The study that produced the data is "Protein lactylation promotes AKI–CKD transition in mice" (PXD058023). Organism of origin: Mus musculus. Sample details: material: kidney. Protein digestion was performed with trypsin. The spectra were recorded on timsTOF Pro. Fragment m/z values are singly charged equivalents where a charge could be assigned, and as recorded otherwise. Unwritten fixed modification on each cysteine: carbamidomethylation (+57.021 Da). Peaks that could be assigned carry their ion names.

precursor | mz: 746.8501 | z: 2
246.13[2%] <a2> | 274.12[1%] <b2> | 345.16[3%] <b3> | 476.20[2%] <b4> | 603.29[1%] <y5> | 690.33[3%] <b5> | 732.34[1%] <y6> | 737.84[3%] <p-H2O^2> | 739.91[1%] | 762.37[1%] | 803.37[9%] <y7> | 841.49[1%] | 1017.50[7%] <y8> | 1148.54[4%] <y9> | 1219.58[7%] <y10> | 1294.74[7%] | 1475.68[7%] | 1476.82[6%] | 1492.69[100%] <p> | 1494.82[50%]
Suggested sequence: CLAMK(+86.04)AEMTHSK, 0.90
Monoisotopic mass: 1491.6884 Da | Error: -1.8 ppm | Explained intensity: 66% | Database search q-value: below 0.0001 | Protein: Epithelial cell adhesion molecule (Epcam, Q99JW5) | Residues: 66-77 | Organism: Mus musculus